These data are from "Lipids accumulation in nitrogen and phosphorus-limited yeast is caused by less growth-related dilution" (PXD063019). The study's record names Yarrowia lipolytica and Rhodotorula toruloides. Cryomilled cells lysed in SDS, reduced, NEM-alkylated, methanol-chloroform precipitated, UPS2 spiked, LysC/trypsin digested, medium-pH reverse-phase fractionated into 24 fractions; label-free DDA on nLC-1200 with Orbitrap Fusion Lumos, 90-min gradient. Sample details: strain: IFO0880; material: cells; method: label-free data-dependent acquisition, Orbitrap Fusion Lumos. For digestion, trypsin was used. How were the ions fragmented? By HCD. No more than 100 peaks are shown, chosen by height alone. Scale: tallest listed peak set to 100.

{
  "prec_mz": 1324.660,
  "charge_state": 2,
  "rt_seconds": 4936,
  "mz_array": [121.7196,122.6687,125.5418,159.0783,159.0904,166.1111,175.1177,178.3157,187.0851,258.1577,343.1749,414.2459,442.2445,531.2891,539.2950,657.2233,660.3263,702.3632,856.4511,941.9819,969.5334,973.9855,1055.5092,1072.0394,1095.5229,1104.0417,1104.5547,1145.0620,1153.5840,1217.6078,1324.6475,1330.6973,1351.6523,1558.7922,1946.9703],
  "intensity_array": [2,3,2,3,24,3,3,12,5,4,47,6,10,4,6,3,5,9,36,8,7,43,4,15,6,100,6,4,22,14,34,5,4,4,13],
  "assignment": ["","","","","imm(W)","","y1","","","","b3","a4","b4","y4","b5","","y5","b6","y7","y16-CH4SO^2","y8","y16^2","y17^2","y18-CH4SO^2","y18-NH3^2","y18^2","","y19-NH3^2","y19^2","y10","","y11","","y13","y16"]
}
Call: GVWVPYPYQNNITM[+15.9949]LPVEEQVR
Match confidence: 99%
Molecular formula: C121H182N30O35S | Monoisotopic mass: 2647.3105 Da | Share of listed intensity explained: 83% | Bond coverage: 12 of 21 | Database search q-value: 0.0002 | Observed mass: 2647.305 Da